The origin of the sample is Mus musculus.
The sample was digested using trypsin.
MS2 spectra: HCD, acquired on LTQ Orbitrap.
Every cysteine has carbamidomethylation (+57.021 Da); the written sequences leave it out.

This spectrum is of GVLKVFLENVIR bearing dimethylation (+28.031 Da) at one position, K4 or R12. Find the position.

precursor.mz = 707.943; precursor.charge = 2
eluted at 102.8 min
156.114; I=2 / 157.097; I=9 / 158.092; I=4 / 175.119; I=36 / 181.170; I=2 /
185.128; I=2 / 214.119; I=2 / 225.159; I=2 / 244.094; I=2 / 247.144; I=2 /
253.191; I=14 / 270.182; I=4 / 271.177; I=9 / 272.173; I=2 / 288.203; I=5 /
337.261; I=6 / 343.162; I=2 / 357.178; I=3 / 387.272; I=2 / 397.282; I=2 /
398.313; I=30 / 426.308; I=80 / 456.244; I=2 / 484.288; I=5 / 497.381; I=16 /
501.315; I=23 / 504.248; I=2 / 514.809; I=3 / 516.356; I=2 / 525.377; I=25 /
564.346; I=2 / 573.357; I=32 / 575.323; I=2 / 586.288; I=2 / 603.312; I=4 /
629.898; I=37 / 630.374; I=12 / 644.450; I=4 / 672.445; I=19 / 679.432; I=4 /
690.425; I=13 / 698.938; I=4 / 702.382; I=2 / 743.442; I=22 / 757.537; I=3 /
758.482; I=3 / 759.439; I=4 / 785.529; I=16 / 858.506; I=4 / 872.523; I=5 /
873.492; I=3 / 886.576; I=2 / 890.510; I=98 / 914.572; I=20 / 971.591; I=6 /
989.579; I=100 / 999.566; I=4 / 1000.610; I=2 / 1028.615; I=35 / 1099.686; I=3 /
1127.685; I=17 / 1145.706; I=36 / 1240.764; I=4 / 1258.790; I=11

Position of the modification: K4. Written out: GVLK[Dimethyl]VFLENVIR. What is seen for b4 at 426.308, y7 at 890.510 and y8 at 989.579 fits K4 and does not fit R12.

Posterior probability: 0.90
Assignments:
m/z 175.119: y1
m/z 288.203: y2
m/z 387.272: y3
m/z 501.315: y4
m/z 743.442: y6
m/z 890.510: y7
m/z 989.579: y8
m/z 1145.706: y9
m/z 573.357: y9^2
m/z 1258.790: y10
m/z 629.898: y10^2
m/z 679.432: y11^2
m/z 157.097: b2
m/z 270.182: b3
m/z 426.308: b4
m/z 525.377: b5
m/z 672.445: b6
m/z 785.529: b7
m/z 914.572: b8
m/z 1028.615: b9
m/z 514.809: b9^2
m/z 1127.685: b10
m/z 564.346: b10^2
m/z 1240.764: b11
m/z 158.092: y1-NH3
m/z 271.177: y2-NH3
m/z 484.288: y4-NH3
m/z 873.492: y7-NH3
m/z 398.313: a4
m/z 497.381: a5
m/z 644.450: a6
m/z 757.537: a7
m/z 886.576: a8
m/z 1099.686: a10
m/z 698.938: parent-H2O^2
m/z 214.119: int. NV
m/z 244.094: int. EN
m/z 247.144: int. VF
m/z 343.162: int. ENV
m/z 357.178: int. LEN
m/z 456.244: int. LENV
m/z 504.248: int. FLEN
m/z 516.356: int. LK[Dimethyl]VF